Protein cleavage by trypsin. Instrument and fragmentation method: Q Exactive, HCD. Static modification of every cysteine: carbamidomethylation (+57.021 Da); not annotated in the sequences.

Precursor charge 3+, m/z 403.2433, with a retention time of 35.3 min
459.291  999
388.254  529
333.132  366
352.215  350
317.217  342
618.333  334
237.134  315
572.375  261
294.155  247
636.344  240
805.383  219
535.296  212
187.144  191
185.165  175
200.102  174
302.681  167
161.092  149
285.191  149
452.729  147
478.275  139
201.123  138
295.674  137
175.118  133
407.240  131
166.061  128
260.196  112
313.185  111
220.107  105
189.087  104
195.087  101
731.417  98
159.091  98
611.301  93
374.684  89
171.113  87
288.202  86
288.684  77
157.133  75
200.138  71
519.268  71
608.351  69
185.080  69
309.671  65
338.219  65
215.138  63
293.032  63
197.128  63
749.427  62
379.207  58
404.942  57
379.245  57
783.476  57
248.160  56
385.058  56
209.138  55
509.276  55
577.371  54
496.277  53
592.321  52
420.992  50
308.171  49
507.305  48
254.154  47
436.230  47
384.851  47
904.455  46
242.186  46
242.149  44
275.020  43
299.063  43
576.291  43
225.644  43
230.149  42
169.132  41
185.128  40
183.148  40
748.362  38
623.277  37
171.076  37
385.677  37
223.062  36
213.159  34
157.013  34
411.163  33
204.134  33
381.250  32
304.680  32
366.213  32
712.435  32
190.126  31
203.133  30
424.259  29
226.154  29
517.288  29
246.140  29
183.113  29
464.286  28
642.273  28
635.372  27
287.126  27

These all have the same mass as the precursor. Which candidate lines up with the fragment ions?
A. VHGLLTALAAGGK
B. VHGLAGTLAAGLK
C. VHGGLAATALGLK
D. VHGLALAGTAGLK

The answer is B. b and y ions with a match: 4 for A, 13 for B, 5 for C and 7 for D.

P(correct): 99%
Peak labels: y2+ (260.196), y3+ (317.217), y4+ (388.254), y5+ (459.291), y5++ (230.149), y6+ (572.375), b2+ (237.134), b3+ (294.155), b4+ (407.240), b5+ (478.275), b6+ (535.296), b7+ (636.344), b8+ (749.427), y2-H2O+ (242.186), y8-H2O+ (712.435), y9-H2O+ (783.476), b6-H2O+ (517.288), b7-H2O+ (618.333), b7-H2O++ (309.671), b8-H2O+ (731.417), b8-H2O++ (366.213), a2+ (209.138), a4+ (379.245), a6+ (507.305), a7+ (608.351), internal LA-CO (157.133), internal GL (171.113), internal LA (185.128), internal TL-CO (187.144), internal HG (195.087), internal TL-H2O (197.128), internal AAG (200.102), internal TL (215.138), internal GLA (242.149), internal HGL (308.171), internal LAAG (313.185), internal HGLA (379.207)